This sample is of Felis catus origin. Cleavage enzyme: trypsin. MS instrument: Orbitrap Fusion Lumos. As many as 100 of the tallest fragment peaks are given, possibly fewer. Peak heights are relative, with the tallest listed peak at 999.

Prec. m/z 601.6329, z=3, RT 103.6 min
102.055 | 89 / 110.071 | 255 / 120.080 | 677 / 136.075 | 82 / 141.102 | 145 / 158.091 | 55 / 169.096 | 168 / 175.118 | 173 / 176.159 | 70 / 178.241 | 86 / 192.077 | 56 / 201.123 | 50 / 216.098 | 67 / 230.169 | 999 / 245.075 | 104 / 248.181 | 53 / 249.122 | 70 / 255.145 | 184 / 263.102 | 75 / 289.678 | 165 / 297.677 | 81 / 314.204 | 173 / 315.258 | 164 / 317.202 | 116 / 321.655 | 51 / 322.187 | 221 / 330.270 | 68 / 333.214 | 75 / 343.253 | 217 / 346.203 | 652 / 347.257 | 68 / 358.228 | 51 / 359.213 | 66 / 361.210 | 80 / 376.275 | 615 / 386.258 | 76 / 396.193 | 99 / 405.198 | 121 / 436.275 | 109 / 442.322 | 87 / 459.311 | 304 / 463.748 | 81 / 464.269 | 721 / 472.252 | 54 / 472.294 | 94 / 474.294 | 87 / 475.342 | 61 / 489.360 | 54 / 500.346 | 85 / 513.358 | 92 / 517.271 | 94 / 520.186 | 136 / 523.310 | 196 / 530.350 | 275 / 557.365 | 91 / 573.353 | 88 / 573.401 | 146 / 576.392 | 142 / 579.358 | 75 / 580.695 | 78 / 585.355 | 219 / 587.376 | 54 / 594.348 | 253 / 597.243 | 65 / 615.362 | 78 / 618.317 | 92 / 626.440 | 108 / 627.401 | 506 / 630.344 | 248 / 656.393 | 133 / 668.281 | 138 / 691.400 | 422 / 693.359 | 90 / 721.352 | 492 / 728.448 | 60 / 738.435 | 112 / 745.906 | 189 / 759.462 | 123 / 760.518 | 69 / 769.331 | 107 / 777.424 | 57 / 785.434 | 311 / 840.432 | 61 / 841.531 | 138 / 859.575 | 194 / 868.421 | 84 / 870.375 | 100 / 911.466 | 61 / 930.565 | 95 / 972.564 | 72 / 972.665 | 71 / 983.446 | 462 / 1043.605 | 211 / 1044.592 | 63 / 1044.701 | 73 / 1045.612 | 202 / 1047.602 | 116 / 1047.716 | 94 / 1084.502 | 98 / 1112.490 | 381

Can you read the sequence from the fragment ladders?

Precursor m/z = 601.6329, charge = 3+, neutral mass = 1801.877 Da.

Series: y; read from: C-terminus; start: water plus a proton (19.018):
y1 376.275: +357.257 = K(+229.16)
y2 523.310: +147.035 = M(+15.99)
y3 594.348: +71.038 = A
y4 691.400: +97.052 = P
Final y -> MH+: 1111.48 = an unresolved gap

We read the b series from the N-terminus, starting from a proton (1.007):
b1 317.202: +316.195 = S with the terminal +229.16
b2 464.269: +147.067 = F
b4 721.352: +257.083 = possibly C(+57.02) + P, or E + Q
b5 868.421: +147.069 = F
b6 983.446: +115.025 = D
b7 1112.490: +129.044 = E

These singly charged ions give only part of the sequence: [+229.1629]-SF<gap 257.083>FDEPAM[+15.9949]K[+229.1629].

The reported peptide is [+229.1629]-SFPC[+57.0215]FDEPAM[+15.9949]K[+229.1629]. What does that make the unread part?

- PC[+57.0215]: calculated 257.083, observed 257.083
Total: 1801.878 Da calculated, 1801.877 Da from the precursor.

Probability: 0.99
Assigned peaks:
mz,ion
230.169,whole tag
464.269,b2
120.080,F immonium
346.203,y4 2+
376.275,y1
627.401,y4-CH4SO
721.352,b4
983.446,b6
691.400,y4
1112.490,b7
459.311,y2-CH4SO
530.350,y3-CH4SO
594.348,y3
523.310,y2
314.204,y4-CH4SO 2+
520.186,int PC[+57.0215]FD
317.202,b1
436.275,a2
693.359,a4
102.055,E immonium
868.421,b5
297.677,y3 2+